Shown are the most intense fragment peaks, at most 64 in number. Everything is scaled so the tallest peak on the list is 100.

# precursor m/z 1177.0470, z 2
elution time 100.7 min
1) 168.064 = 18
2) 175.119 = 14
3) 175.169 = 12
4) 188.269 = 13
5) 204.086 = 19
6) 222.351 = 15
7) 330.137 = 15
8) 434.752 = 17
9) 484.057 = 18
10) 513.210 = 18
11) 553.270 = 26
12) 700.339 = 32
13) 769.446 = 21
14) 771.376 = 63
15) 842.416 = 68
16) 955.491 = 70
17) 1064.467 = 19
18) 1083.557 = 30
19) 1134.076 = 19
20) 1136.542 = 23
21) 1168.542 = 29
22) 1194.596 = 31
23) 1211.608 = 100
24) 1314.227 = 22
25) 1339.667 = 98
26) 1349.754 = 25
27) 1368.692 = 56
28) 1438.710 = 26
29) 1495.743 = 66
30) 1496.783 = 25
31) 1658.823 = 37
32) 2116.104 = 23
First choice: QFANSM(+15.99)YGVQQQLAAFNTYR
Confidence in the match: 90%
Elemental formula: C104H153N29O32S | Calculated monoisotopic mass: 2352.0957 Da | Error: -6.9 ppm | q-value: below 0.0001 | Protein: Spectrin beta chain (MEDL_33066, A0A8S3SNE2) | Protein positions: 277-296
Assigned peaks:
| m/z | ion |
|---|---|
| 175.12 | y1 |
| 553.27 | y4 |
| 700.34 | y5 |
| 771.38 | y6 |
| 842.42 | y7 |
| 955.49 | y8 |
| 1083.56 | y9 |
| 1168.54 | prec-17(2+) |
| 1194.60 | y10-17 |
| 1211.61 | y10 |
| 1339.67 | y11 |
| 1495.74 | y13 |
| 1658.82 | y14 |

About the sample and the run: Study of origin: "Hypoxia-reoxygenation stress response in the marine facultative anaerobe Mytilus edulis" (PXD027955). The sample was prepared from Mytilus edulis. The proteins were cleaved with trypsin. Acquisition instrument: Q Exactive.